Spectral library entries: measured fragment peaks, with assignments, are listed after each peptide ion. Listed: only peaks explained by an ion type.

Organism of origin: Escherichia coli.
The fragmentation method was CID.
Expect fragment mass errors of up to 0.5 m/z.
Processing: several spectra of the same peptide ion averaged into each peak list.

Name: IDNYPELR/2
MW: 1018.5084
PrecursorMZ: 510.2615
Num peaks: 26
175.10 6 y1+
201.10 5 a2+
229.20 18 b2+
288.30 36 y2+
315.20 6 a3+
343.20 20 b3+
417.30 10 y3+
418.30 3 y3+ isotope
478.30 66 a4+
514.30 100 y4+
515.20 27 y4+ isotope
586.30 2 b5-NH3+
677.40 39 y5+
678.40 9 y5+ isotope
715.30 2 b6-NH3+
732.40 5 b6+
733.30 2 b6+ isotope
791.40 70 y6+
792.40 23 y6+ isotope
828.40 3 b7-NH3+
829.60 1 b7-NH3+ isotope
845.40 2 b7+
889.50 7 y7-NH3+
890.40 3 y7-NH3+ isotope
906.40 24 y7+
907.50 10 y7+ isotope
ID confidence: secure, 99%

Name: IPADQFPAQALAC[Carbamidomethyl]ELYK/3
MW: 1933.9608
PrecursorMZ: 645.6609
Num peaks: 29
310.20 22 y2+
448.80 10 y7++
484.50 23 y8++ or b9++
520.20 100 b10++
548.30 8 y9++
552.10 6 y4+
553.20 3 y4+ isotope
576.70 60 b11++
612.10 54 b12++
632.30 8 y11++
672.20 18 b6+
673.30 8 b6+ isotope
712.20 48 y5+
713.30 13 y5+ isotope
756.80 31 b14++
783.20 76 y6+
784.30 26 y6+ isotope
813.40 61 b15++
840.30 10 b8+
841.30 4 b8+ isotope
895.00 49 b16++
896.50 14 y7+
897.40 9 y7+ isotope
967.40 11 y8+
968.30 13 b9+
1039.40 38 b10+
1040.40 16 b10+ isotope
1152.50 6 b11+
1153.40 4 b11+ isotope
ID confidence: secure, 99%

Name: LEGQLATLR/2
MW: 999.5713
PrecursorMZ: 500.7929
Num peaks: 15
215.20 12 a2+
242.90 18 b2+
389.40 23 y3+
390.30 2 y3+ isotope
410.00 6 b4-H2O+
428.00 7 b4+
459.80 33 y4+
523.20 3 b5-H2O+
573.30 38 y5+
574.20 9 y5+ isotope
612.20 7 b6+
613.20 3 b6+ isotope
701.40 6 y6+
758.30 100 y7+
759.30 30 y7+ isotope
ID confidence: secure, 99%